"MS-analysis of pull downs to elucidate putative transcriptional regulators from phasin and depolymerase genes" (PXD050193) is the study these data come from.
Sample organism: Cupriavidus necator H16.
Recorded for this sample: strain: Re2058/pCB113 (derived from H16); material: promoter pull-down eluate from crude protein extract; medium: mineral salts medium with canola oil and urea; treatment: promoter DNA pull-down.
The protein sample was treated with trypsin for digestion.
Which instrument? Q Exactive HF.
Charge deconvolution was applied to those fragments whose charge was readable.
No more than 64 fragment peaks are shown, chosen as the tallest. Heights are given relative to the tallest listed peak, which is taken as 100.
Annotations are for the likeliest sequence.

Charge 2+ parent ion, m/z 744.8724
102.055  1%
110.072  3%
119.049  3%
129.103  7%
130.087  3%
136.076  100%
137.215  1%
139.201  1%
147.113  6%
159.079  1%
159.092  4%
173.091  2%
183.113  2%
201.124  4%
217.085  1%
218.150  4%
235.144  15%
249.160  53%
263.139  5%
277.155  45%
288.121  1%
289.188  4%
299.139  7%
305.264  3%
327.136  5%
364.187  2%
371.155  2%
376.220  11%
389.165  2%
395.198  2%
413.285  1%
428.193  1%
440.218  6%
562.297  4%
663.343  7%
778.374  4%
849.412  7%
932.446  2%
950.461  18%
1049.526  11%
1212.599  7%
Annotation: 147.113 [y1 +K]; 218.150 [y2 +A]; 289.188 [y3 +A]; 376.220 [y4 +S]; 562.297 [y5 +W]; 663.343 [y6 +T]; 778.374 [y7 +D]; 849.412 [y8 +A]; 950.461 [y9 +T]; 1049.526 [y10 +V]; 1212.599 [y11 +Y]; 277.155 [b2 +IY]; 440.218 [b3 +Y]; 129.103 [y1-H2O]; 130.087 [y1-NH3]; 201.124 [y2-NH3]; 932.446 [y9-H2O]; 249.160 [a2]; 159.079 [SA internal]; 173.091 [TA internal]; 235.144 [YV-CO internal]; 263.139 [YV internal]; 288.121 [TAD internal]; 299.139 [YY-CO internal]; 327.136 [YY internal]; 364.187 [YVT internal]; 389.165 [TADT internal]; 136.076 [immonium Y]; 159.092 [immonium W]
Suggested sequence: IYYVTADTWSAAK, near certain
Formula: C70H101N15O21
Calculated monoisotopic mass: 1487.7296 Da
Precursor error: +0.4 ppm
Explained intensity: 94%
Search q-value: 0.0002
Residues the ladder does not order: I1-Y2